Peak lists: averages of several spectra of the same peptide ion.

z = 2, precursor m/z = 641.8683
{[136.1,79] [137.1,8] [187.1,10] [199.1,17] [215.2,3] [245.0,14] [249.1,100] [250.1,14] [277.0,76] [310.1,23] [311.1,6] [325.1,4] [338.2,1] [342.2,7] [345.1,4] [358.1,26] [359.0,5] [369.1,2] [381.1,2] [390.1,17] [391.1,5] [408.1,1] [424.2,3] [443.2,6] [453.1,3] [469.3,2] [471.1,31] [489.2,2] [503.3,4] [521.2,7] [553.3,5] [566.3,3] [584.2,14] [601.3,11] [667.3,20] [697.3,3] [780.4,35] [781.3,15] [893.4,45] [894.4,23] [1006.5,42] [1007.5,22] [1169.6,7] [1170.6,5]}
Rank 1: LYILIDEIYK
Confidence: 0.99
Not ruled out: none found
Calculated monoisotopic mass: 1281.7220 Da
Cleavages seen: 6 of 9
Labelled peaks: [(136.1, "Imm-Y"), (249.1, "a2+"), (277.0, "b2+"), (310.1, "y2+"), (325.1, "y5-H2O++"), (390.1, "b3+"), (391.1, "b3+ isotope"), (503.3, "b4+"), (667.3, "y5+"), (780.4, "y6+"), (781.3, "y6+ isotope"), (893.4, "y7+"), (894.4, "y7+ isotope"), (1006.5, "y8+"), (1007.5, "y8+ isotope"), (1169.6, "y9+"), (1170.6, "y9+ isotope")]

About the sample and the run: The sample analysed here came from Zea mays. Acquired with HCD fragmentation. Fragments were measured at unit resolution, so match them within 0.5 m/z.